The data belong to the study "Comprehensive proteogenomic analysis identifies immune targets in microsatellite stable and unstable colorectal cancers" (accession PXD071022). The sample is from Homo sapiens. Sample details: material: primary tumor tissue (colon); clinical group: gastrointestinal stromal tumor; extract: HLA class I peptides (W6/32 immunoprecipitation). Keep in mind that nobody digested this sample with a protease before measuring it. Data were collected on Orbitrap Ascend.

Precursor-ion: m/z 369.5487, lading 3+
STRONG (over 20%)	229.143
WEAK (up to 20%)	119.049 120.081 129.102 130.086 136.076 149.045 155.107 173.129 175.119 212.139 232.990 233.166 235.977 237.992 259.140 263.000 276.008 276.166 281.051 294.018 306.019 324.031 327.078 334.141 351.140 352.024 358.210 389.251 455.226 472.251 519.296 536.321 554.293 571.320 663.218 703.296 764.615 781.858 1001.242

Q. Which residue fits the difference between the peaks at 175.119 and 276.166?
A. A gap of 101.047 fits threonine (T), residue mass 101.048.

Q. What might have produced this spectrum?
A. KTQNVFLTR (99%)

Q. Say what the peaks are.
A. 175.119 y1, 276.166 y2, 389.251 y3, 536.321 y4, 358.210 b3, 472.251 b4, 571.320 b5, 259.140 y2-NH3, 519.296 y4-NH3, 212.139 b2-H2O, 455.226 b4-NH3, 554.293 b5-NH3, 120.081 immonium F

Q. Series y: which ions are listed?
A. y1, y2, y3 and y4.